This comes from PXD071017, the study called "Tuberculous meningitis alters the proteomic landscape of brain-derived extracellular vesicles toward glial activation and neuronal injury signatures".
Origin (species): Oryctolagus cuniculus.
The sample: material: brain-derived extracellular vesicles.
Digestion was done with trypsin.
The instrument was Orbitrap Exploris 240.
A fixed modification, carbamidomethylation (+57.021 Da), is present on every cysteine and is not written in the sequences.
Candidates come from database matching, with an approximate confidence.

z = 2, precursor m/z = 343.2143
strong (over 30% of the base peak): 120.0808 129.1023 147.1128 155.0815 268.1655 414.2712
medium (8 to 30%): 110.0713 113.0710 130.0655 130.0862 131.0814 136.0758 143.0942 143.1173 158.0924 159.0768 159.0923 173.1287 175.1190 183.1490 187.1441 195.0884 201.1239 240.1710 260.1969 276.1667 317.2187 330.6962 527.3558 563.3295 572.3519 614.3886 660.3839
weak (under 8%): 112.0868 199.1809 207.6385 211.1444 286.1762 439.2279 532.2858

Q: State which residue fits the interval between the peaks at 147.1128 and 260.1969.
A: Measured gap 113.0841 versus residue mass 113.0841: a match to leucine or isoleucine (L/I).

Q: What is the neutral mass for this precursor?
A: It is 684.414 Da, since (m/z − 1.00728) × 2 gives that value.

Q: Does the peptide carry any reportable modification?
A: No modifications to list.

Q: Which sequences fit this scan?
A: ASLPGIK 99%

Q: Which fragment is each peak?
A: y1-H2O = 129.1023 | y1-NH3 = 130.0862 | a2 = 131.0814 | y1 = 147.1128 | b2 = 159.0768 | y4++ = 207.6385 | y2 = 260.1969 | internal LPG = 268.1655 | y3 = 317.2187 | y4 = 414.2712 | y5 = 527.3558 | y6 = 614.3886

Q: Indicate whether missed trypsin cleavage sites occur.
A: Count: 0.

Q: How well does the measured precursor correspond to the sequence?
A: That is an error of -4.3 ppm, since the calculated m/z is 343.2158.